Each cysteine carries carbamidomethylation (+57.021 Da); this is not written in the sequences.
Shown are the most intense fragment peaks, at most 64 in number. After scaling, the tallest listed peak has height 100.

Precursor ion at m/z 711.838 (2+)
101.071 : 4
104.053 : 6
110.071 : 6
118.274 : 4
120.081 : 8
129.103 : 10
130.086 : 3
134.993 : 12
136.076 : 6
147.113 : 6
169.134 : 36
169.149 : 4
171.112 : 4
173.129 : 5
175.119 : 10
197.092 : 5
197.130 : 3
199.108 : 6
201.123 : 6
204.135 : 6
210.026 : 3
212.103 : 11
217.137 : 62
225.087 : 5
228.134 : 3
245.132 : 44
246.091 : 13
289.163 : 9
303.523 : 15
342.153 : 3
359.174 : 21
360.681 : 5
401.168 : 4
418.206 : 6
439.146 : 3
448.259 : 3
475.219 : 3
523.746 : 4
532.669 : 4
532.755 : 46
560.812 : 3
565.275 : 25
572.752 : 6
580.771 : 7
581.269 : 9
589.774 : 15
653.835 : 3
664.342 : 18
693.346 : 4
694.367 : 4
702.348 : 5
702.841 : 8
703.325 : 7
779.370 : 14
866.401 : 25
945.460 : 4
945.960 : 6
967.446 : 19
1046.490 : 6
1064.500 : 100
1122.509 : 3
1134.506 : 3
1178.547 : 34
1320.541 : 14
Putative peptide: LMNPTSDVFENR
Estimated confidence: 99%
Calculated mass: 1421.6609 Da
Bond coverage: 10 of 11
Neutral mass: 1421.661 Da
Order not fixed by the main ion series: L1-M2
Assignments: y9 at 1064.500, a2 at 217.137, y9++ at 532.755, b2 at 245.132, y10 at 1178.547, y4 at 565.275, y7 at 866.401, b3 at 359.174, y8 at 967.446, y5 at 664.342, y10++ at 589.774, y6 at 779.370, internal MN at 246.091, internal NP at 212.103, y1 at 175.119, y2 at 289.163, y10-NH3++ at 581.269, p-H2O++ at 702.841, imm. F at 120.081, p-NH3++ at 703.325, y10-H2O++ at 580.771, internal PT at 199.108, y9-H2O at 1046.490, imm. M at 104.053, y3 at 418.206, internal PTSD at 401.168, y9-H2O++ at 523.746, internal PT-CO at 171.112, y8-H2O++ at 475.219, b10 at 1134.506, b3-NH3 at 342.153

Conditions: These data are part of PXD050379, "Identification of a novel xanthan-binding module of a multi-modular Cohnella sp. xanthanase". The sample under study is from Cohnella sp. Sample conditions: strain: 56 VKM B-36720; genome: JAZDQE000000000; material: culture supernatant (secretome); extract: in-gel tryptic digest. Enzymatic digestion was performed using trypsin. Recorded with HCD fragmentation (instrument: Q Exactive HF).